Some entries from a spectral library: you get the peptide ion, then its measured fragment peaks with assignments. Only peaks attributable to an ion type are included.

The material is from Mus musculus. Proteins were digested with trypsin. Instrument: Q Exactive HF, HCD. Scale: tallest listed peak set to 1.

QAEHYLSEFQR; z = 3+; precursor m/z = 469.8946
'110.072' '0.75' (immonium H),
'120.081' '0.70' (immonium F),
'136.076' '1.00' (immonium Y),
'158.093' '0.11' (y1-NH3),
'175.119' '0.56' (y1),
'182.093' '0.13' (b2-H2O),
'286.151' '0.16' (y2-NH3),
'303.178' '0.18' (y2),
'311.136' '0.24' (b3-H2O),
'448.195' '0.29' (b4-H2O),
'449.178' '0.63' (b4-NH3),
'450.247' '0.47' (y3),
'561.279' '0.12' (y4-H2O),
'579.290' '0.17' (y4),
'612.242' '0.18' (b5-NH3),
'666.323' '0.57' (y5),
'779.406' '0.24' (y6),
'942.471' '0.11' (y7)
Certainty: very high

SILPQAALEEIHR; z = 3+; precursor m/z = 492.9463
'110.072' '0.19' (immonium H),
'173.129' '1.00' (a2),
'175.119' '0.18' (y1),
'201.124' '0.30' (b2),
'295.152' '0.07' (y2-NH3),
'297.156' '0.15' (internal PQA),
'312.177' '0.10' (y2),
'368.194' '0.09' (internal PQAA),
'425.263' '0.09' (y3),
'554.305' '0.10' (y4),
'683.349' '0.14' (y5),
'796.433' '0.12' (y6),
'867.469' '0.16' (y7),
'938.506' '0.32' (y8),
'1049.537' '0.07' (y9-NH3),
'1066.562' '0.08' (y9)
Certainty: very high

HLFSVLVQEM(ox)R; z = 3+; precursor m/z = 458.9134
'110.072' '0.73' (immonium H),
'120.081' '0.39' (immonium F),
'158.093' '0.15' (y1-NH3),
'175.119' '0.52' (y1),
'223.156' '0.51' (a2),
'228.135' '0.07' (internal VQ),
'251.151' '1.00' (b2),
'258.156' '0.45' (y2-CH4SO),
'322.154' '0.19' (y2),
'380.209' '0.33' (b3-H2O),
'387.199' '0.32' (y6-H2O(2+)),
'398.219' '0.15' (b3),
'451.197' '0.18' (y3),
'467.241' '0.31' (b4-H2O),
'485.251' '0.17' (b4),
'515.258' '0.92' (y4-CH4SO),
'556.326' '0.19' (a5),
'562.232' '0.08' (y4-NH3),
'566.310' '0.48' (b5-H2O),
'579.257' '0.50' (y4),
'584.320' '0.31' (b5),
'614.327' '0.51' (y5-CH4SO),
'669.409' '0.10' (a6),
'678.325' '0.18' (y5),
'679.393' '0.08' (b6-H2O),
'697.404' '0.19' (b6),
'727.410' '0.12' (y6-CH4SO)
Certainty: very high